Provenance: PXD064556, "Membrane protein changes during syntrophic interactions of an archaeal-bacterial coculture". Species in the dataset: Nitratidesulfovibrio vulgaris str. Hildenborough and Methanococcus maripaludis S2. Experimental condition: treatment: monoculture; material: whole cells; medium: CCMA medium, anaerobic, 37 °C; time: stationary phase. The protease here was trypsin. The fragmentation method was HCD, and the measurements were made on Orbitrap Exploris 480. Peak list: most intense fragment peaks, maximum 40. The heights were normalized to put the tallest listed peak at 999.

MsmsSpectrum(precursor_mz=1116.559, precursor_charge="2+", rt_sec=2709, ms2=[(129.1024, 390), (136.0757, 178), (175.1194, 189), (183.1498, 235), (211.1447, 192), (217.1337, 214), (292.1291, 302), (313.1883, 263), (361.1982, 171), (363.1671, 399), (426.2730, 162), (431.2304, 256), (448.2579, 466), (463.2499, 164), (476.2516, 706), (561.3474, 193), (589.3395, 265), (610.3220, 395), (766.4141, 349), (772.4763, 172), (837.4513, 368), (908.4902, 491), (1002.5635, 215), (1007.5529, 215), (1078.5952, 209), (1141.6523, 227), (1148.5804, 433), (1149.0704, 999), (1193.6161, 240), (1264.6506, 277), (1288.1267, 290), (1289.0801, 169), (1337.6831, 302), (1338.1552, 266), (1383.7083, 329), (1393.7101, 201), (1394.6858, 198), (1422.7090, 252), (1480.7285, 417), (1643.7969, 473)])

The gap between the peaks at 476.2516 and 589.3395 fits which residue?
Gap of 113.0879 observed, consistent with residue mass 113.0841 for leucine or isoleucine (L/I).

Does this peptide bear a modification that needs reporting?
The answer is no.

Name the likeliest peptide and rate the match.
YGAALIYSEADAVAAGVFTTNK (probable, 90%)

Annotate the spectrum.
b(5)	476.2516
y(9)	908.4902
y(16)	1643.7969
a(5)	448.2579
y(15)	1480.7285
b(4)	363.1671
y(5)	610.3220
y(1)-18	129.1024
y(8)	837.4513
y(7)	766.4141
b(3)	292.1291
y(13)	1264.6506
b(6)	589.3395
int GAAL	313.1883
y(12)	1193.6161
y(10)	1007.5529
y(11)	1078.5952
y(14)	1393.7101
immonium Y	136.0757
y(4)	463.2499

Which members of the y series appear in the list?
y4, y5, y7, y8, y9, y10, y11, y12, y13, y14, y15 and y16.